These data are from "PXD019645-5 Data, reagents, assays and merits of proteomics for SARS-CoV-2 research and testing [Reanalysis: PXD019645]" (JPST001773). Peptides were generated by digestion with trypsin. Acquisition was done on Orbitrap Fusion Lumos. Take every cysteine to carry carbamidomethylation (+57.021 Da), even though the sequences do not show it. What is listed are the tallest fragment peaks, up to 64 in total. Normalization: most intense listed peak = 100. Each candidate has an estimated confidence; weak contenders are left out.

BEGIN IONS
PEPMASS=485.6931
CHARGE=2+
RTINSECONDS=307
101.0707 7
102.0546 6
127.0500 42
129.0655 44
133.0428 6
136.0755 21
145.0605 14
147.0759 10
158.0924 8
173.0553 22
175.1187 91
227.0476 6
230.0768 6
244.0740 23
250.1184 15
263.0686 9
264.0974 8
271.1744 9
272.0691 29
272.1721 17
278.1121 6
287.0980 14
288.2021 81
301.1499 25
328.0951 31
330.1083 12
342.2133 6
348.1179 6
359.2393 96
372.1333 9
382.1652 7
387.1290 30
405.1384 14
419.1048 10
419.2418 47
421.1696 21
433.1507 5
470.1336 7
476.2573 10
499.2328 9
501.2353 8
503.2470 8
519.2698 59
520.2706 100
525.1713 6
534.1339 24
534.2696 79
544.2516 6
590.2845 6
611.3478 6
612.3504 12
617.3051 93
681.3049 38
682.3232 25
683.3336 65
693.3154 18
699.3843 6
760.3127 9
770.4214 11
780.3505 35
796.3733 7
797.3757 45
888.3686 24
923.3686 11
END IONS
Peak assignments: 175.12 -> y1, 288.20 -> y2, 419.24 -> y3, 534.27 -> y4, 681.30 -> y5, 421.17 -> y6²⁺, 158.09 -> y1-NH3, 271.17 -> y2-NH3, 617.31 -> y5-CH4SO, 272.07 -> b2-H2O, 419.10 -> b3-H2O, 534.13 -> b4-H2O, 102.05 -> a1, 133.04 -> immonium C(cam)
Call: ECM[+15.9949]DMLR (very high)
Modified residues: oxidation on M3 | Chemical formula: C36H63N11O14S3 | Calculated mass: 969.3718 Da | Share of listed intensity explained: 35% | Bond coverage: 6 of 6 | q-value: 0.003 | Measured neutral mass: 969.372 Da | Residues whose order the peaks leave open: none